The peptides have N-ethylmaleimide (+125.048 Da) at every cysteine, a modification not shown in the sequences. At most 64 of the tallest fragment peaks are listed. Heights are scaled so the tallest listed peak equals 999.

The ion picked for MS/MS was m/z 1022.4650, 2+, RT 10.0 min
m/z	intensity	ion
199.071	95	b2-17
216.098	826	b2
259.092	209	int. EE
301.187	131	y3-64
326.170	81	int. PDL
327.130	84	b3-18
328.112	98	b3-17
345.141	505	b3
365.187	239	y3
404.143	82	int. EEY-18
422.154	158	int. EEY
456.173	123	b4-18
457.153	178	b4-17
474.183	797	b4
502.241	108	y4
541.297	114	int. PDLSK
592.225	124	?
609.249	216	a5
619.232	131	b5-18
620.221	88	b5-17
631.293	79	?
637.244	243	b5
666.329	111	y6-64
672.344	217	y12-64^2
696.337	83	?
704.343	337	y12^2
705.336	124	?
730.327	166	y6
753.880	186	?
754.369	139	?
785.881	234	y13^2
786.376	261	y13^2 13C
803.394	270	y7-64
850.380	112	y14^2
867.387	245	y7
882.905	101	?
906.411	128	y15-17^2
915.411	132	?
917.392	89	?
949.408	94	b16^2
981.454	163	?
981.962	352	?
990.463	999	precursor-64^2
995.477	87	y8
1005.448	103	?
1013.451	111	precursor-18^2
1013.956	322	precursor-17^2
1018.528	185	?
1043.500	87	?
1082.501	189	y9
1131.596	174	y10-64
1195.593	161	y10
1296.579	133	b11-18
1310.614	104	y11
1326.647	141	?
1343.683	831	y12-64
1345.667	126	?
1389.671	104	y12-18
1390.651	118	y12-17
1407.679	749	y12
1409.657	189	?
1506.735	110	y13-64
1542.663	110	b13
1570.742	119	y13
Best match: SQEEYPDLSKHNNHM(+15.99)AK
Confidence in the match: very strong, 99%
PTMs: oxidation on M15; Chemical formula: C85H130N26O31S; Monoisotopic mass: 2042.9116 Da; Precursor error: +1.9 ppm; Share of listed intensity explained: 82%; Bond coverage: 13 of 16; Organism: Rattus norvegicus; Observed mass: 2042.915 Da; Stretches of unproven order: S1-Q2, M15-A16

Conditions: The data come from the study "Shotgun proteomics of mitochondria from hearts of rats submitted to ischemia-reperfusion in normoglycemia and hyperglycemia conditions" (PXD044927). organism=Rattus norvegicus. Conditions of this sample: material: cardiac mitochondria; treatment: ex vivo ischemia-reperfusion; medium: hyperglycemic Krebs-Henseleit buffer. Proteins were digested with trypsin. Instrument: Q Exactive HF.